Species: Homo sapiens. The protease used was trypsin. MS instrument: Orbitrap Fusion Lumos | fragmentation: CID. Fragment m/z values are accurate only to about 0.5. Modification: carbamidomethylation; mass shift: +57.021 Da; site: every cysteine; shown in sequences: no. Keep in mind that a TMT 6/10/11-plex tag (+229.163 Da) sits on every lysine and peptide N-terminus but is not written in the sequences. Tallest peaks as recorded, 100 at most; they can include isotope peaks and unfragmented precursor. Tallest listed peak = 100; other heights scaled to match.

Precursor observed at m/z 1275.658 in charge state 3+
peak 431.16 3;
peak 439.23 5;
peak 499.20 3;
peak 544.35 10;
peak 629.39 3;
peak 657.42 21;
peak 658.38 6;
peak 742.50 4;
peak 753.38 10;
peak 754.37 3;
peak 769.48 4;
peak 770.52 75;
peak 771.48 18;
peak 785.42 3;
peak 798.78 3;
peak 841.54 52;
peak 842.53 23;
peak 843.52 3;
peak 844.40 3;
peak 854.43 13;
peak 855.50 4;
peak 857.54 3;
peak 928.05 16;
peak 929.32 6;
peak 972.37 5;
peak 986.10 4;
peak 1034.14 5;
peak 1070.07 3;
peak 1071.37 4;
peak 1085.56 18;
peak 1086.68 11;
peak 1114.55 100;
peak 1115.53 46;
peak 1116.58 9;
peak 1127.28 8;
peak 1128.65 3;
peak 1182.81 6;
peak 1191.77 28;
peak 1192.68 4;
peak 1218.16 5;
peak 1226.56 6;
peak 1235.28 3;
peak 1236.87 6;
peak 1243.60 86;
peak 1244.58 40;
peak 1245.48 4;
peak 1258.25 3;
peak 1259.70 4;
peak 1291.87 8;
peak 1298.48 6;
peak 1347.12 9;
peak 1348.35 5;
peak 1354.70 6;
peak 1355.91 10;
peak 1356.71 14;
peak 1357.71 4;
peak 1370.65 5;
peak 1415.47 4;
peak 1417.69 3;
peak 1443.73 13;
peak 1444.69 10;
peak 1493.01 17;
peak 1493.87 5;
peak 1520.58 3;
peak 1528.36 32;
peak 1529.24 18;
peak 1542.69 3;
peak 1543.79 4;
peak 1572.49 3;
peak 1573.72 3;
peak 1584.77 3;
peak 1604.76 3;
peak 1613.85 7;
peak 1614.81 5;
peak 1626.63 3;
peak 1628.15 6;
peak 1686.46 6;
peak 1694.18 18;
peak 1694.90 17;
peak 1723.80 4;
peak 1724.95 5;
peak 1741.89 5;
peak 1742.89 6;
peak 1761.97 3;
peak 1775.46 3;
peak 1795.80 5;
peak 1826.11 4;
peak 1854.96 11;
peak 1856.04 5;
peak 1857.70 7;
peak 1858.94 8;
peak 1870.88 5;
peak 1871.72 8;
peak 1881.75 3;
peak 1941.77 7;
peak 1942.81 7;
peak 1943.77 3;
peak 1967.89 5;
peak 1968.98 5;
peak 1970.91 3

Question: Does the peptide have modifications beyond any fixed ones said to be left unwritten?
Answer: Yes. To be listed: oxidation on M8.

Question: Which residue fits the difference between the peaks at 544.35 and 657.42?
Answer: The gap amounts to 113.07; the matching residue is leucine or isoleucine (L/I) at residue mass 113.08.

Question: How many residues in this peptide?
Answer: 33 residues long.

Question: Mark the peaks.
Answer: 431.16 b2, 439.23 y3, 544.35 b3, 629.39 a4, 657.42 b4, 658.38 b4 isotope, 742.50 a5, 753.38 y6, 754.37 y6 isotope, 770.52 b5, 771.48 b5 isotope, 841.54 b6, 842.53 b6 isotope, 854.43 y7, 855.50 y7 isotope, 928.05 b16^2+, 986.10 y17^2+, 1070.07 b19^2+, 1085.56 b8, 1086.68 b8 isotope, 1114.55 y9, 1115.53 y9 isotope, 1127.28 b20^2+, 1191.77 b21^2+, 1235.28 b22^2+, 1243.60 y10, 1244.58 y10 isotope, 1291.87 b23^2+, 1347.12 b24-H2O^2+, 1354.70 b11, 1356.71 y11, 1357.71 y11 isotope, 1370.65 y25^2+, 1443.73 y12, 1444.69 y12 isotope, 1493.01 y27^2+, 1528.36 y28^2+, 1584.77 y29^2+, 1613.85 b14, 1614.81 b14 isotope, 1694.18 b30^2+, 1775.46 b31^2+, 1826.11 b32^2+, 1854.96 b16, 1856.04 b16 isotope, 1970.91 y17

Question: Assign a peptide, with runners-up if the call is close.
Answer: NSLLIAPM(ox)PTASTAQILGNNESIEPYTSNIYTR [99%]

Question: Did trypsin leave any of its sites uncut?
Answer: The peptide contains none.

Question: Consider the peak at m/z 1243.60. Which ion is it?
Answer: The signal at m/z 1243.60 corresponds to y10, namely the last 10 residues (EPYTSNIYTR), charge 1+.